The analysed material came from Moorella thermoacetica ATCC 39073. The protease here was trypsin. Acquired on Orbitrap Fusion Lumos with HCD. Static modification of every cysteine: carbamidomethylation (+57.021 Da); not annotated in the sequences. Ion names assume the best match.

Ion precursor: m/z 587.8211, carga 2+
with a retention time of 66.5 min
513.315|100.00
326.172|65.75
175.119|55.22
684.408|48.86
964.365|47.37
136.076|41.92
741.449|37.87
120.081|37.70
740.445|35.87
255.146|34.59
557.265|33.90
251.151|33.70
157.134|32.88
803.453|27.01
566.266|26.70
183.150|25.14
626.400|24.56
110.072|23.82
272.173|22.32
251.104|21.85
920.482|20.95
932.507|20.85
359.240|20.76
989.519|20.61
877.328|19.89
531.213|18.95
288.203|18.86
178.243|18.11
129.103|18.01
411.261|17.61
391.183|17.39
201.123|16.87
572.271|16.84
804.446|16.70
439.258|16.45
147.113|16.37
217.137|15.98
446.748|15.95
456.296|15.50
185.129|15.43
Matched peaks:
175.119,y1 +R
288.203,y2 +L
684.408,y6
217.137,a2
Candidate: MLVM(+15.99)PAIDLR
Assignment confidence: likely, 80%
Other possibilities: M(+15.99)LVMPAIDLR, long shot, 10%
Likely co-fragmented peptide: LHIHSPSFVNLGALPR/3 at m/z 586.67, with b2 251.151, y2 272.173, y4 456.296, y5 513.315, y6 626.400, y7 740.445